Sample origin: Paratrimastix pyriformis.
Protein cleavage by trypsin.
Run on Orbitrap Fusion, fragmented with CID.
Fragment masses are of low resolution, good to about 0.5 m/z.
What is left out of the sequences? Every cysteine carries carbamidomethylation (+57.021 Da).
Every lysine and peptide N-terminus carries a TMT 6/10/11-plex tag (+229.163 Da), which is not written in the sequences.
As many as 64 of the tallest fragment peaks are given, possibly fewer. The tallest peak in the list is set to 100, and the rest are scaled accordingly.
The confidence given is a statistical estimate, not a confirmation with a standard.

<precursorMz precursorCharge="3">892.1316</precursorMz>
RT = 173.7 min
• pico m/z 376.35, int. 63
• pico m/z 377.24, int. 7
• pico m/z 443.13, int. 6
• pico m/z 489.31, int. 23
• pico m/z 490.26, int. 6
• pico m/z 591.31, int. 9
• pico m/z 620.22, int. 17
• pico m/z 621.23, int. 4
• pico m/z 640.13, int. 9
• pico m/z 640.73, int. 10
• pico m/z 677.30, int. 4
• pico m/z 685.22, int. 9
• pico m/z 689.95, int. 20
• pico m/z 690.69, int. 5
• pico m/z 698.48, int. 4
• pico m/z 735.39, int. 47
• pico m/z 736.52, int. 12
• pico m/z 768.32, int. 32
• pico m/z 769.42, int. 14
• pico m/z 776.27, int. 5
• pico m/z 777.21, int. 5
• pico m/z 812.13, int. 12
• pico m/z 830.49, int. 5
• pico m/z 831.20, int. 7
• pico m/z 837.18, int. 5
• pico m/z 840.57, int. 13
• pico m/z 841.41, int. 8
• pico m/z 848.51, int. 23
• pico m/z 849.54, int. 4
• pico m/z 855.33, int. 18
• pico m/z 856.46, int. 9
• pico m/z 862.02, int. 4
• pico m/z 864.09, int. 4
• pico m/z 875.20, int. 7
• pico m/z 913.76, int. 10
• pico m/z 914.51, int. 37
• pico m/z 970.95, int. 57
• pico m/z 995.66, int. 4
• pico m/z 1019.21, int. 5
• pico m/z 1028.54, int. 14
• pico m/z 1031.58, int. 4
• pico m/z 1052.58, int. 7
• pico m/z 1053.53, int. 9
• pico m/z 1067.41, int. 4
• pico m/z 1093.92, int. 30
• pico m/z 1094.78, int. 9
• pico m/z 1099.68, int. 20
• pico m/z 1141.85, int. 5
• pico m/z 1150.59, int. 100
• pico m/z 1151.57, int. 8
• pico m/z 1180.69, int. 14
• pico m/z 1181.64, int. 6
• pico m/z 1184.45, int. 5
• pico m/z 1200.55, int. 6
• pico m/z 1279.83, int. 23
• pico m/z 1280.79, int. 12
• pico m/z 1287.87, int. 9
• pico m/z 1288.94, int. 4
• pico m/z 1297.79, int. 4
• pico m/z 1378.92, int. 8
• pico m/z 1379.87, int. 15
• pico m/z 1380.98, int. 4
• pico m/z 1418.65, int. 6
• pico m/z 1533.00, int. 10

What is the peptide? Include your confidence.
M[+15.9949]YDISPDLVVDEGFIDMLK, 99%

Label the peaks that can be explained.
{"376.35": "y1", "970.95": "b15++", "735.39": "y4", "768.32": "b4", "1093.92": "b17++", "848.51": "y5", "489.31": "y2", "855.33": "b5", "620.22": "y3", "769.42": "b4 13C", "1180.69": "b8", "840.57": "b13++", "812.13": "b12++", "736.52": "y4 13C", "913.76": "b14++", "856.46": "b5 13C", "1052.58": "y7", "490.26": "y2 13C", "830.49": "y5-H2O", "698.48": "y10++", "995.66": "y6", "849.54": "y5 13C", "1067.41": "b7", "621.23": "y3 13C", "862.02": "y13++"}

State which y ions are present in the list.
y1, y2, y3, y4, y5, y6, y7, y10 and y13.